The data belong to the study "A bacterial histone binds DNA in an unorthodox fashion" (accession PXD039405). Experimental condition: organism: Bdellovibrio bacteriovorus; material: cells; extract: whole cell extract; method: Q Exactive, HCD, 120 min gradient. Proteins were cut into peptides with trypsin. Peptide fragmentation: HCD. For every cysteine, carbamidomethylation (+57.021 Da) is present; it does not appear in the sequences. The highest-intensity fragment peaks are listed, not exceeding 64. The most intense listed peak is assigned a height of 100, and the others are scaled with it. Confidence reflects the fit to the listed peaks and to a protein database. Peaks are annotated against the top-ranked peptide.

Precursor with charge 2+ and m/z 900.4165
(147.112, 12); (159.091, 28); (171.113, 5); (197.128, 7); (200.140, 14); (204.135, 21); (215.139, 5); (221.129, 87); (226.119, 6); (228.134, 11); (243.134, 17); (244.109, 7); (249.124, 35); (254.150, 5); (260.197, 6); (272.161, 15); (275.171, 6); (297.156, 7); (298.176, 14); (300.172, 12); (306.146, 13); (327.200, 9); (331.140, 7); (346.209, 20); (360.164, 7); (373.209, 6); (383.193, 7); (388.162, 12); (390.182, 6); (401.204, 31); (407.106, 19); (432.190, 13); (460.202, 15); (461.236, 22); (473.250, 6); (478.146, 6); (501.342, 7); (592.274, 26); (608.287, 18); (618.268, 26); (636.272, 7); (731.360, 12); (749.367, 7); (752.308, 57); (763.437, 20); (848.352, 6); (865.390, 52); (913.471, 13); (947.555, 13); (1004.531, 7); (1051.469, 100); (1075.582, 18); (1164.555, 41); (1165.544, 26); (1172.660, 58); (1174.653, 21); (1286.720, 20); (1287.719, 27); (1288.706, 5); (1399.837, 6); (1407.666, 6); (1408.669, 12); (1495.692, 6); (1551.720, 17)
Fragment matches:
* 147.11 = y1
* 159.09 = imm. W
* 204.14 = y2
* 221.13 = a2
* 244.11 = internal GW
* 249.12 = b2
* 275.17 = y3
* 300.17 = internal WI
* 306.15 = b3
* 331.14 = internal SGW
* 346.21 = y4
* 388.16 = internal GSGW
* 407.11 = internal CMD
* 432.19 = b5-H2O
* 460.20 = internal WLC
* 461.24 = y5
* 478.15 = internal CMDA
* 592.27 = y6
* 608.29 = a6
* 618.27 = b6-H2O
* 636.27 = b6
* 731.36 = b7-H2O
* 749.37 = b7
* 752.31 = y7
* 865.39 = y8
* 1051.47 = y9
* 1164.56 = y10
* 1407.67 = y12
* 1551.72 = y14
Rank 1: TFGSGWIWLCMDAAGK
Certainty: 0.99
Modifications: only the fixed ones | Calculated monoisotopic mass: 1798.8171 Da | Precursor error: +0.7 ppm | Share of listed intensity explained: 61% | Backbone bonds with an ion: 13 of 15 | Source protein: Superoxide dismutase (B9G79_01500, A0A1Z3N4C7) | Residues the ladder does not order: T1-F2, G5-W6